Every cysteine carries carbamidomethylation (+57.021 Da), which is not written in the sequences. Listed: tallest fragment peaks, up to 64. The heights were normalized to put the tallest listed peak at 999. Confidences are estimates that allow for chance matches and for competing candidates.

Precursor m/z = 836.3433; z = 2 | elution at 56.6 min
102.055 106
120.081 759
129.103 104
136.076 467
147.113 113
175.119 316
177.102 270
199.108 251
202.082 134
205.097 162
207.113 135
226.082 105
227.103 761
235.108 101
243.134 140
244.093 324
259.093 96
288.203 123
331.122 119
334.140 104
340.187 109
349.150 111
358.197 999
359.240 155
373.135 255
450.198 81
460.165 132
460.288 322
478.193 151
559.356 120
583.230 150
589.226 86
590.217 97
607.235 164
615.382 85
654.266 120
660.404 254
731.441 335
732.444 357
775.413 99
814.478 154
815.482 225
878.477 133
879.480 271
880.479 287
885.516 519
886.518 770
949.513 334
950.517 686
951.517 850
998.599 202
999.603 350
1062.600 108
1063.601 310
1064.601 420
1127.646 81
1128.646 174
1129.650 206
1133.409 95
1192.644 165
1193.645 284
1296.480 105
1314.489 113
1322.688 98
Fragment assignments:
m/z 358.197: y3+ +PEI
m/z 583.230: b5+
m/z 654.266: b6+ +A
m/z 1314.489: b11+
m/z 243.134: y2-H2O+
m/z 340.187: y3-H2O+
m/z 1133.409: b10-H2O+
m/z 1296.480: b11-H2O+
m/z 102.055: immonium E
m/z 136.076: immonium Y
Likeliest peptide: N[Deamidated]HCGIASYCSYPEI - 55%; or other - 45%
Neutral mass: 1670.672 Da

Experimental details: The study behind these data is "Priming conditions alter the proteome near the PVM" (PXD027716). Organism of origin: Mus musculus. Conditions of this sample: strain: T. gondii ME49 expressing GFP and luciferase; material: bone marrow-derived dendritic cells; treatment: Toxoplasma gondii infection; time: 2 h post-infection. Protease: trypsin. The measurements used Q Exactive HF as the mass spectrometer and HCD for fragmentation.